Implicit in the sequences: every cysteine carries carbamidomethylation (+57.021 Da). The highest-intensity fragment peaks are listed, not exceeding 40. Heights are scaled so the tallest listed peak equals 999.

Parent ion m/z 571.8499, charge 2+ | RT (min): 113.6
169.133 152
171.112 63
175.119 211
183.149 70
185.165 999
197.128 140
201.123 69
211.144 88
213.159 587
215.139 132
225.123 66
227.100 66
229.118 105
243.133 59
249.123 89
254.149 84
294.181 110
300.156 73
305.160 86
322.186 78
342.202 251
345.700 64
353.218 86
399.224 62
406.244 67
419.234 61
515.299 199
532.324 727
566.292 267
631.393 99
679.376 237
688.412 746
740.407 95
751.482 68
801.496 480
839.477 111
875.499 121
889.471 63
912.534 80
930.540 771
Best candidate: LVELGVPLFR
Probability: 0.99
Not ruled out: none
Modifications: none | Calculated monoisotopic mass: 1141.6859 Da | Error: -0.6 ppm | Share of listed intensity explained: 79% | Bond coverage: 7 of 9 | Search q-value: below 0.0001 | From protein: Adenylate/guanylate cyclase (SPO0688, Q5LVL2)
Peaks accounted for:
- 175.119: y1
- 322.186: y2
- 532.324: y4
- 631.393: y5
- 688.412: y6
- 801.496: y7
- 930.540: y8
- 213.159: b2
- 342.202: b3
- 305.160: y2-NH3
- 912.534: y8-H2O
- 185.165: a2
- 169.133: int. VP-CO
- 171.112: int. LG
- 183.149: int. PL-CO
- 197.128: int. VP
- 201.123: int. VE-CO
- 211.144: int. PL
- 215.139: int. EL-CO
- 225.123: int. EL-H2O
- 229.118: int. VE
- 243.133: int. EL
- 254.149: int. GVP
- 300.156: int. ELG
- 399.224: int. VELG
Another precursor seems to contribute: GTLALHFVPVLGGSAFK/3 at m/z 571.99, with y2 294.181, y6 566.292, y7 679.376, b7 740.407, b8 839.477, y9 875.499

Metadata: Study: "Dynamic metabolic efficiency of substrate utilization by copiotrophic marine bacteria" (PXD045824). Organisms in this study: Alteromonas macleodii and Ruegeria pomeroyi DSS-3. Sample details: strain: DSS-3; material: cells; medium: glucose + acetate. Proteolysis: trypsin. Data acquired on Orbitrap Fusion.